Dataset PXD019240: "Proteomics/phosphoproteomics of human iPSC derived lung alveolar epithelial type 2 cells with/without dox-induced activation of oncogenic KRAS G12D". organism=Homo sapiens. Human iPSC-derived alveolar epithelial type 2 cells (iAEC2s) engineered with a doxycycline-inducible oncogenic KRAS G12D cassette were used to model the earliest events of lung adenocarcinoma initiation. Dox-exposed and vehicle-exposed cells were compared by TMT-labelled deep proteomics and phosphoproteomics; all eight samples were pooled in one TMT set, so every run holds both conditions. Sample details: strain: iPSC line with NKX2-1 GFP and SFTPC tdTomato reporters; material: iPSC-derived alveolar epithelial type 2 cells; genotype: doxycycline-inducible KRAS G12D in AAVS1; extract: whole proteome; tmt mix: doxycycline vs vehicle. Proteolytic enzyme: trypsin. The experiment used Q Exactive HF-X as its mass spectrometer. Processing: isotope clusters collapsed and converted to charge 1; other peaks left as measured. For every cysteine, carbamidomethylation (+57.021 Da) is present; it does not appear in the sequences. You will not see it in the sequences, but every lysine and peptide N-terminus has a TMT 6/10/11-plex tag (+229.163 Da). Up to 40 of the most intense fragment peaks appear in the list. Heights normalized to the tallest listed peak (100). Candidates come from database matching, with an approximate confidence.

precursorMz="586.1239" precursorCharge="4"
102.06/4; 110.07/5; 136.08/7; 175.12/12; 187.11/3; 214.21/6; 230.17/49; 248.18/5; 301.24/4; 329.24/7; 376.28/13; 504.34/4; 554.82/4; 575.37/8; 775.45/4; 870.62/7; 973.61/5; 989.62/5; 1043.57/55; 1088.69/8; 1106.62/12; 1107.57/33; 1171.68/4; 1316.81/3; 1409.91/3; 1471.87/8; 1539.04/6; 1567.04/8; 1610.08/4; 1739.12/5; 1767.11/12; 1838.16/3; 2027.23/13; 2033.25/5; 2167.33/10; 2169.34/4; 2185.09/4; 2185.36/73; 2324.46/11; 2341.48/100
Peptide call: VIAKPKNQAEAQK, probable, 90%
Formula: C94[13C]16H189N23[15N]4O27 | Monoisotopic mass: 2340.4664 Da | Error: +0.0 ppm | Intensity explained: 45% | Bonds covered: 6 of 12 | Protein match: Nectin-2 (NECTIN2, Q92692) | Position in protein: 158-170 | Taxon: Homo sapiens | Stretches of unproven order: I2-K4, P5-Q8, A9-E10
Explained peaks:
- 102.06: imm. E
- 230.17: cleaved tag
- 301.24: a1
- 329.24: b1
- 376.28: y1
- 504.34: y2
- 575.37: y3
- 775.45: y5
- 870.62: b4
- 1471.87: y9
- 1539.04: a8
- 1567.04: b8
- 1739.12: a10
- 1767.11: b10
- 1838.16: b11
- 2341.48: precursor